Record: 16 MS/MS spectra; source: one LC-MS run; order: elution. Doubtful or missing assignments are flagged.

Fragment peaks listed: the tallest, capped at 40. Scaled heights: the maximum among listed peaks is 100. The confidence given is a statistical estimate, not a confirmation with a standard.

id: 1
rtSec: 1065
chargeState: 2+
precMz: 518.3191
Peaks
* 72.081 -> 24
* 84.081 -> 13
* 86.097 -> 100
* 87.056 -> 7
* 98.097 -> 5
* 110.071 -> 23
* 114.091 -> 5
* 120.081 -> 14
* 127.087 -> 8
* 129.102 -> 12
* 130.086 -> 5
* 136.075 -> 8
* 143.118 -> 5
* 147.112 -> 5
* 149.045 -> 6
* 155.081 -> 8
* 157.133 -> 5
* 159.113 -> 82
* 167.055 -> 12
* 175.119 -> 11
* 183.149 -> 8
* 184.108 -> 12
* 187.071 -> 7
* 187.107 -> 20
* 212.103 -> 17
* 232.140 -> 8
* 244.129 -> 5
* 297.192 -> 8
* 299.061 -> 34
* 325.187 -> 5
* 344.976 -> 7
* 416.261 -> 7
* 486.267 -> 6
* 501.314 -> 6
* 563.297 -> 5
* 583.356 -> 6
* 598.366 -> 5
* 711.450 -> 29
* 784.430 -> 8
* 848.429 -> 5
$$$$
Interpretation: [Carbamidomethyl]-GPIPLPTRK (0.40) or something else (0.60)
Annotation:
84.081	imm. K-NH3
86.097	imm. L/I
87.056	a1
129.102	y1-H2O
130.086	y1-NH3
147.112	y1
184.108	a2
212.103	b2
297.192	a3
325.187	b3
501.314	y4
711.450	y6

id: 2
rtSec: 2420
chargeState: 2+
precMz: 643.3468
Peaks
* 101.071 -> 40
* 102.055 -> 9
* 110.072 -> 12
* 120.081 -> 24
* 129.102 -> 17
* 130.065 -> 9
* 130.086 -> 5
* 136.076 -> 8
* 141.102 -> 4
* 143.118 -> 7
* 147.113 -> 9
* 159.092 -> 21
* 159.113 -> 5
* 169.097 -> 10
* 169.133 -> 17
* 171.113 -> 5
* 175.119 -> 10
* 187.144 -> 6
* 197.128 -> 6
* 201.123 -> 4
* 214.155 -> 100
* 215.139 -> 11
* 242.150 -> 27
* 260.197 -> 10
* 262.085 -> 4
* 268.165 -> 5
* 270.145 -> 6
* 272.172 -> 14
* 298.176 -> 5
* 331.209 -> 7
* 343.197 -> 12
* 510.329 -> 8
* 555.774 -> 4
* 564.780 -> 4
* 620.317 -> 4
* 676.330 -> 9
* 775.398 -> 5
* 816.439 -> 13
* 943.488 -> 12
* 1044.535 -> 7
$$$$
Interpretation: [Carbamidomethyl]-AITPAVWDDLK (0.35) or something else (0.65)
Annotation:
101.071	a1
129.102	y1-H2O
130.086	y1-NH3
141.102	internal-PA-CO
143.118	internal-AV-CO
147.113	y1
159.092	imm. W
169.097	internal-PA
171.113	internal-AV
187.144	internal-IT-CO
197.128	internal-IT-H2O
214.155	a2
215.139	internal-IT
242.150	b2
260.197	y2
268.165	internal-PAV
270.145	internal-TPA
343.197	b3
676.330	y5
775.398	y6
943.488	y8
1044.535	y9

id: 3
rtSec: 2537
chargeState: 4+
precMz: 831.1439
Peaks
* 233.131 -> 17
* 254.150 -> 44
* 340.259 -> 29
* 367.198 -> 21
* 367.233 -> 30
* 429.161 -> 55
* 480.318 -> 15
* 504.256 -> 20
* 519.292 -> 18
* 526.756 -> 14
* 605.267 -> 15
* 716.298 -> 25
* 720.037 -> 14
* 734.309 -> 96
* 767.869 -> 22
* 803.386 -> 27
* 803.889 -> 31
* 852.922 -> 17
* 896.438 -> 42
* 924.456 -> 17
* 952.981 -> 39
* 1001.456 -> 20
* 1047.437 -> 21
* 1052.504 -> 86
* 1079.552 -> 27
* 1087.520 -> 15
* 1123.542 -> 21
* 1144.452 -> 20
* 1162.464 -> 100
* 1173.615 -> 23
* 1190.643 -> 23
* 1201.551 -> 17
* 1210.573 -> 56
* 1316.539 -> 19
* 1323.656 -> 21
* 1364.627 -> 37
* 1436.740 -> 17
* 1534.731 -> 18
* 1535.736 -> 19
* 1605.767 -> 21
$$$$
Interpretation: EGRDFEPSEDPGVISVAGIYNYYKEHGYK selected as M+2 (0.99)
Theoretical neutral mass: 3318.5469 Da
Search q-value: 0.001
Source protein: Transaldolase (tal, B6ERE2)
Position in protein: 190-218
Annotation:
254.150	internal-PGV
367.198	y3
367.233	internal-PGVI
429.161	internal-PSED
504.256	y4
605.267	b5
716.298	b6-H2O
720.037	y19+++
734.309	b6
767.869	y12++
803.386	y13++
803.889	y13++ 13C
852.922	y14++
896.438	y15++
924.456	y7
952.981	y16++
1047.437	b9
1079.552	y19++
1087.520	y8
1144.452	b10-H2O
1162.464	b10
1316.539	b12
1364.627	y10
1534.731	y12
1535.736	y12 13C
1605.767	y13

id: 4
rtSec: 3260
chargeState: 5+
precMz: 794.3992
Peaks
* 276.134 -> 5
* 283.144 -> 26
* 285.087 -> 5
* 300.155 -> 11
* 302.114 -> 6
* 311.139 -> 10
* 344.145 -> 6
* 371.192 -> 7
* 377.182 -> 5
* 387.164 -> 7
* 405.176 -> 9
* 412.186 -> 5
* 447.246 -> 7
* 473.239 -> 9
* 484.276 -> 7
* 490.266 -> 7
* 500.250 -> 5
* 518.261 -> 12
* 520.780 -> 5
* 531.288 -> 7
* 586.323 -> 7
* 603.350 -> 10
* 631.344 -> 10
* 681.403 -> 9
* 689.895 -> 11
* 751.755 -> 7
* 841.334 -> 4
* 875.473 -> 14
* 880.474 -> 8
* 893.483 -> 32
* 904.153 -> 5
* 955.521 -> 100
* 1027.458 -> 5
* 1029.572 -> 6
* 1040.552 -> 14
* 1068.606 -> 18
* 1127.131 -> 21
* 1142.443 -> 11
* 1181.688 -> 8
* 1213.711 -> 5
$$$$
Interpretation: FYTEEGNWDLAGNNTPVFFLRDPLKFPDLNHAVK selected as M+3 (0.50) or FYTEEGNWDLAGN[Deamidated]NTPVFFLRDPLKFPDLNHAVK selected as M+2 (0.20) or FYTEEGNWDLAGNN[Deamidated]TPVFFLRDPLKFPDLNHAVK selected as M+2 (0.20)
The 1 Da shift has two readings: isotope or deamidation.
Source protein: Catalase (catA, Q3LSM1)
Position in protein: 114-147
Annotation, assuming the first:
283.144	a2
300.155	internal-DLA
302.114	internal-WD
311.139	b2
387.164	internal-GNNT
412.186	b3
447.246	y8++
473.239	internal-FPDL
520.780	y9++
681.403	y6
689.895	y12++
751.755	y19+++
841.334	b7
875.473	y8-H2O
880.474	y23+++
893.483	y8
904.153	y24+++
1040.552	y9
1127.131	y19++
1142.443	b9

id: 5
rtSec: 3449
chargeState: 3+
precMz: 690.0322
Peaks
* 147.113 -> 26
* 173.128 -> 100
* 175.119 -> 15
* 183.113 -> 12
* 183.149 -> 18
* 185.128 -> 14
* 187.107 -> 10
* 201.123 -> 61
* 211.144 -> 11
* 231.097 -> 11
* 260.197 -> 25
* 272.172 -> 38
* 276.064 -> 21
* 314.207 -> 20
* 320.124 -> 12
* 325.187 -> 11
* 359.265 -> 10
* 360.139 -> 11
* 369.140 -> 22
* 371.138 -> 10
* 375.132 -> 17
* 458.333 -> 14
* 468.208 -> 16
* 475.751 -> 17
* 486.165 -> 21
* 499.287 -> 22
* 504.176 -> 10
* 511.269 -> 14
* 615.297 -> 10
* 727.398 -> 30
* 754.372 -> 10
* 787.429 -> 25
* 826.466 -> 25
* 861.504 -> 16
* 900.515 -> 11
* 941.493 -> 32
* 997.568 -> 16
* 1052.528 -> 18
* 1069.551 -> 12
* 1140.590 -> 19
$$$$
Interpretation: SILAATEELAQDVN[Ammonia-loss]GDVVIK (0.70) or something else (0.30)
Annotation:
147.113	y1
173.128	a2
183.113	b2-H2O
185.128	internal-LA
201.123	b2
231.097	internal-TE
260.197	y2
314.207	b3
359.265	y3
360.139	internal-TEE
369.140	internal-DVN[Ammonia-loss]G
458.333	y4
727.398	y7
826.466	y8
941.493	y9
1052.528	y10-NH3
1069.551	y10
1140.590	y11

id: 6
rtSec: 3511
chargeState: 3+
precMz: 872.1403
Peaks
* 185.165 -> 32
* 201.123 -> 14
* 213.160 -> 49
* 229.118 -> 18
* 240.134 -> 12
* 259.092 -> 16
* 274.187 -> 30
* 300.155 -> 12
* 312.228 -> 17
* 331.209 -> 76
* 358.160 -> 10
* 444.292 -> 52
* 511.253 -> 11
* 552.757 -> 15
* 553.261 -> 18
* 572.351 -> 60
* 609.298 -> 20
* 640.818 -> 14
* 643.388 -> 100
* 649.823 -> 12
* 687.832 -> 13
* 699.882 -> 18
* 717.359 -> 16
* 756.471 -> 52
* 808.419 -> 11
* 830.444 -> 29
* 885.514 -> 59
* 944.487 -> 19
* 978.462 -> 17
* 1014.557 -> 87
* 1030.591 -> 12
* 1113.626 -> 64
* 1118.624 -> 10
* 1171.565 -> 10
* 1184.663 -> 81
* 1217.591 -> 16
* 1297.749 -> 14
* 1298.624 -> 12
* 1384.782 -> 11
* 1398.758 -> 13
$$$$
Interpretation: IVVC[Carbamidomethyl]STGIGGPSTSIAVEELAQLGVR selected as M+1 (0.99)
Theoretical neutral mass: 2612.3844 Da
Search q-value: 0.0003
Source protein: Uridine phosphorylase (udp, B6ENM3)
Position in protein: 61-86
Annotation:
185.165	a2
201.123	internal-SI
213.160	b2
229.118	internal-VE
259.092	internal-EE
274.187	y2
300.155	internal-AVE
312.228	b3
331.209	y3
358.160	internal-VEE
444.292	y4
572.351	y5
643.388	y6
717.359	b7
756.471	y7
830.444	b8
885.514	y8
944.487	b10
1014.557	y9
1113.626	y10
1184.663	y11
1297.749	y12
1384.782	y13

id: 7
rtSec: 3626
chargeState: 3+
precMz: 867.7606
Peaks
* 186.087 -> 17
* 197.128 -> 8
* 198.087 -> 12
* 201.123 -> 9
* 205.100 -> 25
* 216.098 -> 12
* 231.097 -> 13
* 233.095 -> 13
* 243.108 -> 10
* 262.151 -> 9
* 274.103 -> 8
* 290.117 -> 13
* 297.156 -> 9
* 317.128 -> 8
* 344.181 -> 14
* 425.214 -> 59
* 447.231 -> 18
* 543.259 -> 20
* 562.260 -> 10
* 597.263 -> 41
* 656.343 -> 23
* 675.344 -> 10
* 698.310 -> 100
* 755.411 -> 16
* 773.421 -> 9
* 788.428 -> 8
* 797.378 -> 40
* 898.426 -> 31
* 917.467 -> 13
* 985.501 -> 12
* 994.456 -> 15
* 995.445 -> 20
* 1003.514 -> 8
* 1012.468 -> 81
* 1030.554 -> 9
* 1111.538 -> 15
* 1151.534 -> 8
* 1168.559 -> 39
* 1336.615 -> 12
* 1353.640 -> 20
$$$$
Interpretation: TMGTGLLVTELMGQGVNTVTGDYSR selected as M+1 (0.99)
Theoretical neutral mass: 2599.2622 Da
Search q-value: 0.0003
Source protein: Protein PmbA (Protein TldE) (pmbA, B6EM96)
Position in protein: 363-387
Annotation:
186.087	internal-GQ
198.087	internal-NT-H2O
201.123	internal-VT
205.100	a2
216.098	internal-NT
231.097	internal-TE
233.095	b2
243.108	internal-GQG
262.151	y2
274.103	internal-TGD
290.117	b3
317.128	internal-MGQ
344.181	internal-TEL
425.214	y3
543.259	b6-H2O
597.263	y5
656.343	b7-H2O
698.310	y6
755.411	b8-H2O
773.421	b8
797.378	y7
898.426	y8
985.501	b10-H2O
994.456	y9-H2O
995.445	y9-NH3
1003.514	b10
1012.468	y9
1111.538	y10
1151.534	y11-NH3
1168.559	y11
1336.615	y13-NH3
1353.640	y13

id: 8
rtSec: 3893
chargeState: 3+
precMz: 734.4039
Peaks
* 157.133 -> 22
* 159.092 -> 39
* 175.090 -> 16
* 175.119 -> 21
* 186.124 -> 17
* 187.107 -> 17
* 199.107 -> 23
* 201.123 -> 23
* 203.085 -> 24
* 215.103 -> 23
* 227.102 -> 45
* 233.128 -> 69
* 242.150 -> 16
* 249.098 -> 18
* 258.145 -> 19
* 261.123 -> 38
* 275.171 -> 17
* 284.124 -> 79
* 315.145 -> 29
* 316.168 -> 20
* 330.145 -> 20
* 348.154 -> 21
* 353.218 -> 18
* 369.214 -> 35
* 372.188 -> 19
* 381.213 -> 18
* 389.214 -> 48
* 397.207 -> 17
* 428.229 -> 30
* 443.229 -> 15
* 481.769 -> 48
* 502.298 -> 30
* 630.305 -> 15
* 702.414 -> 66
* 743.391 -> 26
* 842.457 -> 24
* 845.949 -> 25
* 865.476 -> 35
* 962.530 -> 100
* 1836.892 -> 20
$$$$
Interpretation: AMLWQIVPEGLPYSIINQK selected as M+1 (0.99)
Theoretical neutral mass: 2199.1762 Da
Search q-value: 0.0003
Source protein: DNA-directed RNA polymerase subunit beta' (rpoC, B6ENR2)
Position in protein: 577-595
Annotation:
159.092	imm. W
175.090	a2
199.107	internal-PE-CO
201.123	internal-SI
203.085	b2
227.102	internal-PE
233.128	internal-PY-CO
242.150	internal-QI
258.145	y2-NH3
261.123	internal-PY
275.171	y2
284.124	internal-PEG
315.145	internal-WQ
316.168	b3
330.145	internal-PYS-H2O
348.154	internal-PYS
372.188	y3-NH3
389.214	y3
397.207	internal-PEGL
428.229	internal-LWQ
481.769	y8++
502.298	y4
630.305	b5
702.414	y6
743.391	b6
842.457	b7
865.476	y7
962.530	y8

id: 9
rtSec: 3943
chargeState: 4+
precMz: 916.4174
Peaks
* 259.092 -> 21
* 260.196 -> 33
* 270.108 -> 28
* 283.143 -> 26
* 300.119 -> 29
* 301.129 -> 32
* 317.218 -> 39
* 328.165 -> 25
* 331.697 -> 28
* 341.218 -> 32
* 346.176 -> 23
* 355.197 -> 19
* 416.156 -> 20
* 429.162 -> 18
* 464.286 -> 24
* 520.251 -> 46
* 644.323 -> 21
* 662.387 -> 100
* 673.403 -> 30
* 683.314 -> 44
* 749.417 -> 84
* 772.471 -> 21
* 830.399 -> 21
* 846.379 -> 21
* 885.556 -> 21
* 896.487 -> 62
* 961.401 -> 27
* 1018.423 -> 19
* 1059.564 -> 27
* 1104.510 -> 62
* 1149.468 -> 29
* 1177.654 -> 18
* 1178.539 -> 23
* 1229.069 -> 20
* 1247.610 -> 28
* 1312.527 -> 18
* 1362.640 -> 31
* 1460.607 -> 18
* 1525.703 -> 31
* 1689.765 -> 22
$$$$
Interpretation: LNISSEWNDFTFPGDIHYYN[Deamidated]GMYFSPTFIGK selected as M+1 (0.90)
Theoretical neutral mass: 3660.6548 Da
Source protein: Exported protein, putative phage protein (VSAL_I1922, B6EGM7)
Position in protein: 480-510
Annotation:
270.108	internal-PGD
301.129	internal-WN
317.218	y3
328.165	internal-TFP-H2O
331.697	y6++
341.218	b3
346.176	internal-TFP
416.156	internal-WND
464.286	y4
520.251	internal-PGDIH
644.323	b6
662.387	y6
683.314	internal-PGDIHY
749.417	y7
830.399	b7
896.487	y8
1104.510	y19++
1247.610	y11
1362.640	y12
1525.703	y13

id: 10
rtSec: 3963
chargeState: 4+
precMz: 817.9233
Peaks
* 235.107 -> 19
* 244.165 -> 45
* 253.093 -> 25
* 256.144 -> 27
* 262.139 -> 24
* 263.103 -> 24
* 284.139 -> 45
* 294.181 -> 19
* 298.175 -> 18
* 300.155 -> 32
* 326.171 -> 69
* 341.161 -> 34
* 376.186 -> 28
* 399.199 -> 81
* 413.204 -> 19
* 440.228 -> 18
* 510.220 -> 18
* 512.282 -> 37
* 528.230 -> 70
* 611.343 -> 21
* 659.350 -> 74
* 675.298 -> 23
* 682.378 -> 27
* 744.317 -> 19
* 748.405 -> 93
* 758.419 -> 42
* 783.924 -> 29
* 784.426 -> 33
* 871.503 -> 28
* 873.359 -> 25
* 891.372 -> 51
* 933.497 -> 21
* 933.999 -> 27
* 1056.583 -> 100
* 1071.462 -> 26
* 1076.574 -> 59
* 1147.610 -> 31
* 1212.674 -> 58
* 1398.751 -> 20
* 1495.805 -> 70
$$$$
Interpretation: SLPIDSDFSEPTLGLEAPWGVGQLVFIHDK selected as M+1 (0.90)
Theoretical neutral mass: 3266.6499 Da
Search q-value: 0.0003
Source protein: Exported protein (VSAL_II0361, B6EQY5)
Position in protein: 130-159
Annotation:
235.107	internal-FS
253.093	internal-HD
256.144	internal-PW-CO
262.139	y2
263.103	internal-DF
284.139	internal-PW
298.175	b3
300.155	internal-GLE
326.171	internal-PID
341.161	internal-PWG
399.199	y3
413.204	internal-PIDS
440.228	internal-PWGV
512.282	y4
528.230	internal-PIDSD
611.343	internal-PTLGLE
659.350	y5
675.298	internal-PIDSDF
748.405	y13++
758.419	y6
783.924	y14++
784.426	y14++ 13C
871.503	y7
933.497	y17++
933.999	y17++ 13C
1056.583	y9
1212.674	y11
1398.751	y12
1495.805	y13

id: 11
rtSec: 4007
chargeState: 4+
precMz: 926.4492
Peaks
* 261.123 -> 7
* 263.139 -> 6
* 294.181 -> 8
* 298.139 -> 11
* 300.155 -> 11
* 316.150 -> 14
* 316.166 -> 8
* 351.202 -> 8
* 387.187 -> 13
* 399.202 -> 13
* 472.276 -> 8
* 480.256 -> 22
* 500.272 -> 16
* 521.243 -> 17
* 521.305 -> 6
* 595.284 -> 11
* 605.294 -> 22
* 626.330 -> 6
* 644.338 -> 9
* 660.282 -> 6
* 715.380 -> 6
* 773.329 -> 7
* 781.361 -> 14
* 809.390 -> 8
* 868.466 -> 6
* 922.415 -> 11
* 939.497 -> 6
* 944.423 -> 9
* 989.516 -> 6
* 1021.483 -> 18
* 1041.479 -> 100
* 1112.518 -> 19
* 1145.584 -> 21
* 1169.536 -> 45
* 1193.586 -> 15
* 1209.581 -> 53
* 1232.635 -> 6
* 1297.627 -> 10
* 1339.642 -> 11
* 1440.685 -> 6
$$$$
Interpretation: NEDLDSVLSTLAAN[Deamidated]ELGEC[Carbamidomethyl]SHVIGSVADSDELVIK selected as M+2 (0.50) or NEDLDSVLSTLAANELGEC[Carbamidomethyl]SHVIGSVADSDELVIK selected as M+3 (0.05) or something else (0.45)
The 1 Da shift has two readings: isotope or deamidation.
Annotation, assuming the first:
773.329	b7
989.516	y9
1169.536	b22-H2O++
1232.635	y12
1440.685	b28-H2O++

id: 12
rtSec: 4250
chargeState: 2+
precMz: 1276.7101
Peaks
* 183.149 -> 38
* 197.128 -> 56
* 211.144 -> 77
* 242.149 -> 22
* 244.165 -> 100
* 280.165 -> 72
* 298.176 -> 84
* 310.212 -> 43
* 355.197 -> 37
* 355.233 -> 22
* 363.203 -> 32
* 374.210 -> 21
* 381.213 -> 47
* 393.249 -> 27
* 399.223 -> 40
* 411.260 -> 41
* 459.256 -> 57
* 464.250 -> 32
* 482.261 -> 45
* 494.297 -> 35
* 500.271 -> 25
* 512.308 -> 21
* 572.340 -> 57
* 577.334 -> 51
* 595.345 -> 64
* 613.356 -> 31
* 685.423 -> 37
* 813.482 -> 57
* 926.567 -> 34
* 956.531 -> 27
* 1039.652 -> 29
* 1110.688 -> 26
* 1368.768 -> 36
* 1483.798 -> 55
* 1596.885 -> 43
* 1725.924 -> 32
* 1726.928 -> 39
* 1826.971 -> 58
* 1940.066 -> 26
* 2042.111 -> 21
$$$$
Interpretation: none found

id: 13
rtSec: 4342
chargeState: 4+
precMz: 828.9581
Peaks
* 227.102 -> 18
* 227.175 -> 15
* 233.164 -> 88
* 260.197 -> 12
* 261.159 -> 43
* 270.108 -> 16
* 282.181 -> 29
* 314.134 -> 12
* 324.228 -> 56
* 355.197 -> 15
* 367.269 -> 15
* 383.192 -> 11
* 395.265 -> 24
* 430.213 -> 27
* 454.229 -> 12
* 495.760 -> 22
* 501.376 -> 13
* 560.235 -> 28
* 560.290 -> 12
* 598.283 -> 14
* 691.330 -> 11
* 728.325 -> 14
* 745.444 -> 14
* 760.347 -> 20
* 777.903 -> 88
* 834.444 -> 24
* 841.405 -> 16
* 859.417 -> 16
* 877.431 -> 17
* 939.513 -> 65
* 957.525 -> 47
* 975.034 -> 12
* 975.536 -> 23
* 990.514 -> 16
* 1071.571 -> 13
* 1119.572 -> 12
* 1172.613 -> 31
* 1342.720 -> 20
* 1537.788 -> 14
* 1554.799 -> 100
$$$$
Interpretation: IFPESYTISVLLAPLLPDGITNPDEDKILK selected as M+1 (0.90)
Theoretical neutral mass: 3310.7952 Da
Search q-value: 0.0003
Source protein: Exported protein, putative phage protein (VSAL_I0775, B6EH31)
Position in protein: 232-261
Annotation:
227.102	internal-PE
227.175	internal-LL
233.164	a2
260.197	y2
261.159	b2
270.108	internal-PDG
282.181	internal-LAP
314.134	internal-PES
324.228	internal-PLL
383.192	internal-LPDG
395.265	internal-LLAP
501.376	y4
598.283	internal-PDGITN
691.330	internal-PESYTI
745.444	y6
777.903	y14++
834.444	y15++
939.513	y17++
957.525	y8
975.034	y18++
975.536	y18++ 13C
1071.571	y9
1119.572	b10-H2O
1172.613	y10
1342.720	y12
1554.799	y14

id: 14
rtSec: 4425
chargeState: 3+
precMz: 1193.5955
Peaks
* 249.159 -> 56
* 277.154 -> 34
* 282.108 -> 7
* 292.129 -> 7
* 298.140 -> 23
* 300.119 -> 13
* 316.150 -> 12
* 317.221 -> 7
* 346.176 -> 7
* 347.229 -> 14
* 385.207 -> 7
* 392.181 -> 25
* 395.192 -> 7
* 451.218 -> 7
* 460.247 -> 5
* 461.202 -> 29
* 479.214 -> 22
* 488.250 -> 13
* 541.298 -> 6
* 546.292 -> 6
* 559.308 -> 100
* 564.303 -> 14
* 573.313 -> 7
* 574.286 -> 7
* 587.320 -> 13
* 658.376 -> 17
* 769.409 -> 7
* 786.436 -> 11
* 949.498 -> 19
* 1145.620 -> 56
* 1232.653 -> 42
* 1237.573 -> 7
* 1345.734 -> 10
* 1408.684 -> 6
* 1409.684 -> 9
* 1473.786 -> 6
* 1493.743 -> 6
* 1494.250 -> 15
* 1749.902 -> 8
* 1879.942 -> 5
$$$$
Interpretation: YLDSIGLDTYLDMAKEFEQLSPVYQVPDSIK selected as M+1 (0.99)
Theoretical neutral mass: 3576.7586 Da
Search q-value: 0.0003
Source protein: Fatty acid oxidation complex subunit alpha (fadB, B6EGU2)
Position in protein: 674-704
Annotation:
249.159	a2
277.154	b2
282.108	internal-PDS-H2O
292.129	internal-YQ
298.140	internal-LDS-H2O
300.119	internal-PDS
316.150	internal-LDS
347.229	y3
385.207	y7-NH3++
392.181	b3
451.218	a4
461.202	b4-H2O
479.214	b4
488.250	internal-PVYQ
541.298	y5-H2O
559.308	y5
564.303	y10-H2O++
573.313	y10++
574.286	b5-H2O
587.320	internal-PVYQV
658.376	y6
769.409	y7-NH3
786.436	y7
949.498	y8
1145.620	y10
1232.653	y11
1345.734	y12
1408.684	y24++
1473.786	y13
1493.743	y26++
1494.250	y26++ 13C
1749.902	y15

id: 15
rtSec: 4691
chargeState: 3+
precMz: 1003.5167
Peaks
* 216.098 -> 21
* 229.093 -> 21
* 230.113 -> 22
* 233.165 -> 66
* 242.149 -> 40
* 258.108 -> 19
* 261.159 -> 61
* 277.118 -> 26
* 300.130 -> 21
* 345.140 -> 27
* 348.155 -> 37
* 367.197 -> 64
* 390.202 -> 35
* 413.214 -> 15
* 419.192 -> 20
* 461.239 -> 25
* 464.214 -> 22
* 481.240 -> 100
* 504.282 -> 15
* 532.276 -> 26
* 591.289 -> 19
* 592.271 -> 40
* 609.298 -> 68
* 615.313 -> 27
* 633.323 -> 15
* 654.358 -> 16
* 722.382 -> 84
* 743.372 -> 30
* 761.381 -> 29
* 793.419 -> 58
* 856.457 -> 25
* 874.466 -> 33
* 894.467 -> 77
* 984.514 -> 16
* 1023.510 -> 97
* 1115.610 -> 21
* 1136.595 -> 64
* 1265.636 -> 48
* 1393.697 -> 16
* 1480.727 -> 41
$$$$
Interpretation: LFEAATQIGAILNNASQEIETALQNYGK selected as M+1 (0.90) or LFEAATQIGAILN[Deamidated]NASQEIETALQNYGK (0.05)
The 1 Da shift has two readings: isotope or deamidation.
Theoretical neutral mass: 3006.5298 Da
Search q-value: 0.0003
Source protein: Octaprenyl diphosphate synthase (ispB, B6EL40)
Position in protein: 174-201
Annotation, assuming the first:
216.098	internal-SQ
229.093	internal-NN
230.113	internal-TQ
233.165	a2
242.149	internal-QI
258.108	internal-QE
261.159	b2
277.118	internal-FE
300.130	internal-NNA
345.140	internal-SQE
348.155	internal-FEA
367.197	y3
390.202	b3
413.214	internal-LNNA
419.192	internal-FEAA
461.239	b4
464.214	y4-NH3
481.240	y4
504.282	a5
532.276	b5
592.271	y5-NH3
609.298	y5
615.313	b6-H2O
633.323	b6
722.382	y6
743.372	b7-H2O
761.381	b7
793.419	y7
856.457	b8-H2O
874.466	b8
894.467	y8
984.514	b10-H2O
1023.510	y9
1115.610	b11
1136.595	y10
1265.636	y11
1393.697	y12
1480.727	y13

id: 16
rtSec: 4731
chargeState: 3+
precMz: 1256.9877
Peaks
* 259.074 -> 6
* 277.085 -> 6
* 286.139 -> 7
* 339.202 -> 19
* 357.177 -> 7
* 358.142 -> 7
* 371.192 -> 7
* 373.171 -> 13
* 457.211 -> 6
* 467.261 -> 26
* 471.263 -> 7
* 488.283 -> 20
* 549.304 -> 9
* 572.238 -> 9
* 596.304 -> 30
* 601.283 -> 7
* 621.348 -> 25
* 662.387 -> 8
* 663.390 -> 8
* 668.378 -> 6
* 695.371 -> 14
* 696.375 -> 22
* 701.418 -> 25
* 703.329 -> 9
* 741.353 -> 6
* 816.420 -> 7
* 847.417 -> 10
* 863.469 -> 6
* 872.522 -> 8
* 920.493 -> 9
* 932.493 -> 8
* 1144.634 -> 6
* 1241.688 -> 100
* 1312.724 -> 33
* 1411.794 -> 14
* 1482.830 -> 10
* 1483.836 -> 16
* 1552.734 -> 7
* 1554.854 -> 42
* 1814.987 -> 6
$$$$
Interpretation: EM[Oxidation]VVDLLN[Deamidated]GLNAELEGVTGVDVAVAPPALFIDLAER selected as M+2 (0.75) or EM[Oxidation]VVDLLNGLN[Deamidated]AELEGVTGVDVAVAPPALFIDLAER selected as M+2 (0.15)
Source protein: Triosephosphate isomerase (tpiA, B6EPI8)
Position in protein: 17-52
Annotation, assuming the first:
259.074	b2-H2O
277.085	b2
286.139	internal-LN[Deamidated]G
339.202	internal-AVAP
358.142	b3-H2O
371.192	internal-GVDV
373.171	internal-TGVD
457.211	b4-H2O
488.283	y4
572.238	b5-H2O
621.348	y11++
703.329	b6
816.420	b7
863.469	y7
1144.634	y10
1241.688	y11
1312.724	y12
1411.794	y13
1482.830	y14
1483.836	y14 13C

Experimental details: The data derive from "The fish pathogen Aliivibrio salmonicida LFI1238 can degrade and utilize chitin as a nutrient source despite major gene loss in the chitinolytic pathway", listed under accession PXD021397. Sample source (organism): Aliivibrio salmonicida LFI1238. The digest was prepared with trypsin. Setup: Q Exactive, HCD.